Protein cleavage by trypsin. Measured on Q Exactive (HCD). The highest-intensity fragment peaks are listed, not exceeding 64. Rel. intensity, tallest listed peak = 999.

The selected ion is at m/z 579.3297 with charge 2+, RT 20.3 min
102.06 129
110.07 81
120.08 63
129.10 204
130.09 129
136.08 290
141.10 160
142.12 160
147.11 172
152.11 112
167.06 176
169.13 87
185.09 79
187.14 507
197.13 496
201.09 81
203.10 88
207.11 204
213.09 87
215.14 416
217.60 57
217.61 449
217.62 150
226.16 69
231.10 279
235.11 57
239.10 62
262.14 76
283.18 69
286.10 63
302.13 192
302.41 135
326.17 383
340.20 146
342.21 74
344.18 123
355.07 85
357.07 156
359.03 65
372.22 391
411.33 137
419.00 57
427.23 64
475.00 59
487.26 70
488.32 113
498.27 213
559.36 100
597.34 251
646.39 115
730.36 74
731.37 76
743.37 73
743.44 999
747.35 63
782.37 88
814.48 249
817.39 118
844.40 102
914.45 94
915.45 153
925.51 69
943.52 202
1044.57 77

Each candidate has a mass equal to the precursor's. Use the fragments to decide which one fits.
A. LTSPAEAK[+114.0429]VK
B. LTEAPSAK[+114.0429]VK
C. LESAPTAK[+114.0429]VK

It is B, LTEAPSAK[+114.0429]VK.

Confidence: high, 99%
Fragment annotation: 147.11 [y1] | 488.32 [y3] | 559.36 [y4] | 646.39 [y5] | 743.44 [y6] | 372.22 [y6^2+] | 814.48 [y7] | 943.52 [y8] | 1044.57 [y9] | 215.14 [b2] | 344.18 [b3] | 129.10 [y1-18] | 130.09 [y1-17] | 925.51 [y8-18] | 197.13 [b2-18] | 326.17 [b3-18] | 187.14 [a2] | 185.09 [internal PS] | 201.09 [internal EA] | 203.10 [internal TE-28] | 213.09 [internal TE-18] | 231.10 [internal TE] | 302.13 [internal TEA] | 342.21 [internal K[+114.0429]V] | 498.27 [internal PSAK[+114.0429]] | 597.34 [internal PSAK[+114.0429]V] | 102.06 [imm(E)]